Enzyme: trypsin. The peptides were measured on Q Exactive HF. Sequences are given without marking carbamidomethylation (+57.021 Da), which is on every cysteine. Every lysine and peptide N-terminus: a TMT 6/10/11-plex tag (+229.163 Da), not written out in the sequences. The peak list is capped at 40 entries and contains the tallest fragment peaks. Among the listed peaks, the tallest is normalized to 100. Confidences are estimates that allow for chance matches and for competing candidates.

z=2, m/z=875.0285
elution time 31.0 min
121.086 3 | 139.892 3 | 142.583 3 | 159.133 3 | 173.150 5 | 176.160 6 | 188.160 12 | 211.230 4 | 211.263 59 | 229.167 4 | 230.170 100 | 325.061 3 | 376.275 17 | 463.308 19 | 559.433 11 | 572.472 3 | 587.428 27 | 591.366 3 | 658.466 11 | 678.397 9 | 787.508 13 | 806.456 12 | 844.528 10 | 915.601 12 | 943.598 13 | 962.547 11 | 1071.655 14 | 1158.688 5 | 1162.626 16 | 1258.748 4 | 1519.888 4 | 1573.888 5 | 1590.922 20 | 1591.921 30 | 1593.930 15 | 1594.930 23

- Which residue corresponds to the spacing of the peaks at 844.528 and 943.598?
  Spacing 99.070 -> valine (V), residue mass 99.068.

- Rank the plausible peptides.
  KAEGVQSQSK
Match confidence: confident, 99%

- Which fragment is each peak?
  230.170: intact tag | 376.275: y1 | 463.308: y2 | 559.433: a1 | 587.428: b1 | 591.366: y3 | 658.466: b2 | 678.397: y4 | 787.508: b3 | 806.456: y5 | 844.528: b4 | 915.601: a5 | 943.598: b5 | 962.547: y7 | 1071.655: b6 | 1158.688: b7 | 1162.626: y9

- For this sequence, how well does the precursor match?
  The calculated m/z is 875.0273, so the error is +1.4 ppm.

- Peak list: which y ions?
  y1, y2, y3, y4, y5, y7 and y9.

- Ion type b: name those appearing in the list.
  b1, b2, b3, b4, b5, b6 and b7.